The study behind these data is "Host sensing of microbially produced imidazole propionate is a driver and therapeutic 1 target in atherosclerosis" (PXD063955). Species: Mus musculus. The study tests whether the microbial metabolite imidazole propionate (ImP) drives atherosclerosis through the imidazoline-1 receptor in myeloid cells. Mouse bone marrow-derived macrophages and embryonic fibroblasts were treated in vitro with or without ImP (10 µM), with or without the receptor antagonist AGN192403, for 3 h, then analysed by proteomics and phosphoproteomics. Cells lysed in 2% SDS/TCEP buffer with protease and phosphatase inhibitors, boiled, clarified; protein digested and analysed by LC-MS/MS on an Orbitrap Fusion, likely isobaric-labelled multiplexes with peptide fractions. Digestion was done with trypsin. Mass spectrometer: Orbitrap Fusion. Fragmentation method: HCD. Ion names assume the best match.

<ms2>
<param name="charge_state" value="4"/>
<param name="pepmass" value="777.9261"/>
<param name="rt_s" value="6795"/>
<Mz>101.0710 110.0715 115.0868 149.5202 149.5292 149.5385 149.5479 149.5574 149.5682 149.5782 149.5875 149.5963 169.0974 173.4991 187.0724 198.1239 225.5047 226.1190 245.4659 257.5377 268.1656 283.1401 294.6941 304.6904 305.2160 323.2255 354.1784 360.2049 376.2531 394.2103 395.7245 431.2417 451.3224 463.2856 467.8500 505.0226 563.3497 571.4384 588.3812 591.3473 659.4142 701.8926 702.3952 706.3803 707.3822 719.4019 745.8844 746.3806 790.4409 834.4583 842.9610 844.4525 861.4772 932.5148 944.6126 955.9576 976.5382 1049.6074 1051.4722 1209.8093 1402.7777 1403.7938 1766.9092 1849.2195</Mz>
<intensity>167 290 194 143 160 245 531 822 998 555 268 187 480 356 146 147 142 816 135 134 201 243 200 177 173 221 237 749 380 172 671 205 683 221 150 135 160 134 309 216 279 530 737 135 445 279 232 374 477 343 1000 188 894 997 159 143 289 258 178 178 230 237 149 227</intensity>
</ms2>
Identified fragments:
ion	m/z
imm(Q)	101.0710
imm(H)	110.0715
int(PAV)	268.1656
int(PGQ)	283.1401
y_2(2+)	294.6941
tag ion	305.2160
int(QPQ)	354.1784
b_1	376.2531
int(APQP)	394.2103
y_1	451.3224
b_2	463.2856
a_3	563.3497
y_2	588.3812
b_3	591.3473
y_3	659.4142
y_10(2+)	701.8926
y_10(2+) isotope	702.3952
b_4	719.4019
b_5	790.4409
y_13(2+)	842.9610
b_6-NH3	844.4525
b_6	861.4772
b_7	932.5148
y_16(2+)	976.5382
y_7	1049.6074
y_10	1402.7777
Peptide call: [TMTpro]-ASQQAAAPQPAVPGQPQQGSFVAHK[TMTpro] (99%)
Chemical formula: C125[13C]14H220N36[15N]4O40; Matched intensity: 46%; Species: Mus musculus; Precursor neutral mass: 3107.675 Da; Order taken from the database: P8-Q9, P10-V12, P13-Q15, P16-Q18, G19-V22